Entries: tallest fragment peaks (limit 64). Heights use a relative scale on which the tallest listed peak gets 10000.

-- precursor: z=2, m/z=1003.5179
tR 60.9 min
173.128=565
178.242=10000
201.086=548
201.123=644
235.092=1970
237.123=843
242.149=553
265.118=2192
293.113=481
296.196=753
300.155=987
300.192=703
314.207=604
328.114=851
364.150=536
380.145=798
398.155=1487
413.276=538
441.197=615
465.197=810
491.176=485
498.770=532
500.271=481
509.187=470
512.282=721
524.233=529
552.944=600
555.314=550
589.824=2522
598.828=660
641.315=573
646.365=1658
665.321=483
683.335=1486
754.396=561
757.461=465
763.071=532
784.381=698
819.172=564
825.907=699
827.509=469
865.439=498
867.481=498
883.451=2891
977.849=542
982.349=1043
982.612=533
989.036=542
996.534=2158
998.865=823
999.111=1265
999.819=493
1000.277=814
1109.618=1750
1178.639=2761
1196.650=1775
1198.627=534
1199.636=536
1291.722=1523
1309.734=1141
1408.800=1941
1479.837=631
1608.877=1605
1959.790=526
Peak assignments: 173.13 -> internal-TV-28, 201.09 -> internal-AE, 201.12 -> internal-TV, 235.09 -> y2, 237.12 -> internal-YT-28, 265.12 -> internal-YT, 293.11 -> internal-EY, 296.20 -> internal-ITV-18, 300.16 -> internal-VAE, 300.19 -> internal-SIV, 314.21 -> internal-ITV, 328.11 -> internal-PDD, 364.15 -> internal-AEY, 380.15 -> y3-18, 398.16 -> y3, 413.28 -> internal-VLLS, 441.20 -> internal-PDDI, 465.20 -> internal-AEYT, 498.77 -> b10^2, 509.19 -> y4-18, 555.31 -> b11^2, 589.82 -> b12-18^2, 598.83 -> b12^2, 641.32 -> internal-PDDITV, 646.37 -> b13-18^2, 665.32 -> b7-18, 683.34 -> b7, 784.38 -> b8, 865.44 -> b9-18, 883.45 -> b9, 996.53 -> b10, 1109.62 -> b11, 1178.64 -> b12-18, 1196.65 -> b12, 1291.72 -> b13-18, 1309.73 -> b13, 1408.80 -> b14, 1479.84 -> b15, 1608.88 -> b16
Interpretation: GGKPDDITVLLSIVAEYTD [very high]
PTMs: none; Molecular formula: C89H144N20O32; Monoisotopic mass: 2005.0256 Da; Matched intensity: 64%; Protein's organism: Homo sapiens; Measured neutral mass: 2005.021 Da; Residues the ladder does not order: G1-I7, T18-D19

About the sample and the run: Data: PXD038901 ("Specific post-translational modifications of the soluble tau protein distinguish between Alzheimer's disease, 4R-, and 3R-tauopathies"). This sample is of Homo sapiens origin. Sample details: material: post mortem brain cortex. The protease here was trypsin. Mass spectrometer Orbitrap Fusion Lumos, fragmentation HCD.